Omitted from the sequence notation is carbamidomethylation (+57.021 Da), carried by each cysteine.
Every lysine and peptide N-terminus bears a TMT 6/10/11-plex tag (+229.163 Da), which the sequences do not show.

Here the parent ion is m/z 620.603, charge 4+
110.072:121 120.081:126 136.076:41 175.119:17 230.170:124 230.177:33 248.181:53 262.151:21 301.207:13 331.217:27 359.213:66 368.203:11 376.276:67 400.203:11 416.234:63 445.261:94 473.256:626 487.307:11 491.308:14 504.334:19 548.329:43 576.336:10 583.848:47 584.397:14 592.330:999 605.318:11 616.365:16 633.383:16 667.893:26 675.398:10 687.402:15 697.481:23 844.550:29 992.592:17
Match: QLLLFHNAVSAYFAGNQK (99%)
Modified residues: only the fixed ones | Calculated monoisotopic mass: 2478.3789 Da | Share of listed intensity explained: 26% | Bonds covered: 10 of 17 | Protein match: Arfaptin-2 (ARFIP2, P53365) | Protein positions: 297-314
Explained peaks: 120.081 -> F immonium | 230.170 -> whole tag | 110.072 -> H immonium | 376.276 -> y1 | 583.848 -> b8 2+ | 548.329 -> b7 2+ | 136.076 -> Y immonium | 844.550 -> b5 | 667.893 -> b10-H2O 2+ | 697.481 -> b4 | 504.334 -> y2 | 633.383 -> b9 2+ | 584.397 -> b3 | 491.308 -> b6 2+ | 487.307 -> y2-NH3 | 675.398 -> y4

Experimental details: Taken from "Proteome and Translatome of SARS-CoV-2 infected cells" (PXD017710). Sample species: Homo sapiens. Conditions of this sample: run type: fraction series; material: cells; fraction: 8. The digesting enzyme was trypsin. Instrument: Q Exactive HF (fragmentation by HCD).